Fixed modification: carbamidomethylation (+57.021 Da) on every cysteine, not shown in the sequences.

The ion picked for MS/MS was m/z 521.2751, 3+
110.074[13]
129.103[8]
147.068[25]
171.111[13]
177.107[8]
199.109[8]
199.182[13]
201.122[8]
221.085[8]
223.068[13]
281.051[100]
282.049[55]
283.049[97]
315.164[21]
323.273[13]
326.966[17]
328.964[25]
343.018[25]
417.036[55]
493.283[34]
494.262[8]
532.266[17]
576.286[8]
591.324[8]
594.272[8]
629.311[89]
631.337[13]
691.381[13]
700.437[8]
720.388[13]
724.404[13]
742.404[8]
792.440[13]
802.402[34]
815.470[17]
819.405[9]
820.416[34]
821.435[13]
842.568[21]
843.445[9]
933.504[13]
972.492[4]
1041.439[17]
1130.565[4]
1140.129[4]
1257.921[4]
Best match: HLLEPETLPWNGR [0.99]
Precursor mass error: -0.9 ppm; Protein match: UDP-glucuronate decarboxylase (LOC101500026, A0A1S2YKS4); Order not fixed by the main ion series: H1-E4, W10-R13
Labelled peaks: y4 532.266, y5 629.311, y5(2+) 315.164, y6 742.404, y7 843.445, y8 972.492, b4 493.283, b7 820.416, b8 933.504, b7-18 802.402, immonium H 110.074

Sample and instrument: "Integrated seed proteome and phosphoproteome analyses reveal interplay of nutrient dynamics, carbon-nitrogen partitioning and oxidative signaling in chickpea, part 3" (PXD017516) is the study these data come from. Organism(s): Cicer arietinum. The protein sample was treated with trypsin for digestion. The mass spectrometer was TripleTOF 6600.